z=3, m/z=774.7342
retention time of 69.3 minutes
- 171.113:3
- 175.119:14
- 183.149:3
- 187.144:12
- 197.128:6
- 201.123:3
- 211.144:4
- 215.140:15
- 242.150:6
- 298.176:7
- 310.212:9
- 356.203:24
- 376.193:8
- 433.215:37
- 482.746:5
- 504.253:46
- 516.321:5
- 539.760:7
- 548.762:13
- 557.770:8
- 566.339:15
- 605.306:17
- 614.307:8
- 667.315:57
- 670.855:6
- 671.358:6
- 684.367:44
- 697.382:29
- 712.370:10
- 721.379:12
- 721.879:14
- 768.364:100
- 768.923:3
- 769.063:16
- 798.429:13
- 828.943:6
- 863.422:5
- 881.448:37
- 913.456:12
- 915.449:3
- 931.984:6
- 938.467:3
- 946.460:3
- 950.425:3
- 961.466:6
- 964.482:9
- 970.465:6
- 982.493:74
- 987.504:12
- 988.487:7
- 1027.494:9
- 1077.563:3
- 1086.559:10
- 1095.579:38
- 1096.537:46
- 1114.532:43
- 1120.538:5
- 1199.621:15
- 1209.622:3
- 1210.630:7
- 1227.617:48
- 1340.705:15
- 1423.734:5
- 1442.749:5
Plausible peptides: {"RAQPLMTN[Deamidated]GGSIITLTYAGSNR": "very high"}
PTMs: deamidation on N8
Theoretical neutral mass: 2321.1798 Da
Error: +0.4 ppm
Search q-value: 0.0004
Measured neutral mass: 2321.181 Da
Residues whose order the peaks leave open: R1-Q3, P4-L5, S20-N21
Ion assignments: [(175.12, "y1"), (183.15, "internal-PL-CO"), (187.14, "internal-IT-CO"), (197.13, "internal-IT-H2O"), (201.12, "internal-SI"), (211.14, "internal-PL"), (215.14, "internal-IT"), (356.20, "b3"), (376.19, "y3"), (433.22, "y4"), (482.75, "y9-H2O 2+"), (504.25, "y5"), (548.76, "b11-H2O 2+"), (557.77, "b11 2+"), (566.34, "b5"), (605.31, "b12-H2O 2+"), (614.31, "b12 2+"), (667.32, "y6"), (670.86, "b13 2+"), (671.36, "b13 2+ isotope"), (697.38, "b6"), (712.37, "b14-H2O 2+"), (721.38, "b14 2+"), (721.88, "b14 2+ isotope"), (768.36, "y7"), (769.06, "p-NH3 3+"), (798.43, "b7"), (881.45, "y8"), (913.46, "b8"), (964.48, "y9-H2O"), (982.49, "y9"), (1027.49, "b10"), (1077.56, "y10-H2O"), (1095.58, "y10"), (1114.53, "b11"), (1199.62, "a12"), (1227.62, "b12"), (1340.71, "b13"), (1423.73, "b14-H2O")]

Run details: The biological material was derived from Paracoccus denitrificans SD1. Conditions of this sample: material: cells. The protease here was trypsin. Instrument: Orbitrap Exploris 480; fragmentation: HCD.